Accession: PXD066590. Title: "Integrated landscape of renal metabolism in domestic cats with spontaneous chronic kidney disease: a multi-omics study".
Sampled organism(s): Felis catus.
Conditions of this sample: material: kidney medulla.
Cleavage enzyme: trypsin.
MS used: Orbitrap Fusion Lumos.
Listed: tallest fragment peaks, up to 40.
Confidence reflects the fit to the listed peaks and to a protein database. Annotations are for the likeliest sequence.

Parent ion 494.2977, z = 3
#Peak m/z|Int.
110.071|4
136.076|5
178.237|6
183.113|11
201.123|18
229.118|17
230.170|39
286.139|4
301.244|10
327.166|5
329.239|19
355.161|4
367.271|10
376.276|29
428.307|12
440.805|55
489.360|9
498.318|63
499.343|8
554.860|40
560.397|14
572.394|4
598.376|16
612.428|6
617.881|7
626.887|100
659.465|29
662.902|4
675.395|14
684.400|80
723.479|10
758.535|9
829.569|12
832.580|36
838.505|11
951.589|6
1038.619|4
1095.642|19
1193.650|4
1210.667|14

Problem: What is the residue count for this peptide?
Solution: Residue count: 9.

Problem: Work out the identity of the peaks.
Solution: 201.12 is a2 | 229.12 is b2 | 230.17 is tag ion | 286.14 is b3 | 355.16 is b4-H2O | 367.27 is y2²⁺ | 376.28 is y1 | 440.81 is y3²⁺ | 498.32 is y4²⁺ | 554.86 is y5²⁺ | 598.38 is y6²⁺ | 617.88 is y7-H2O²⁺ | 626.89 is y7²⁺ | 675.40 is y8-H2O²⁺ | 684.40 is y8²⁺

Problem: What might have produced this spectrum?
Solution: LDGSLDFK[+229.1629]K[+229.1629] [0.99]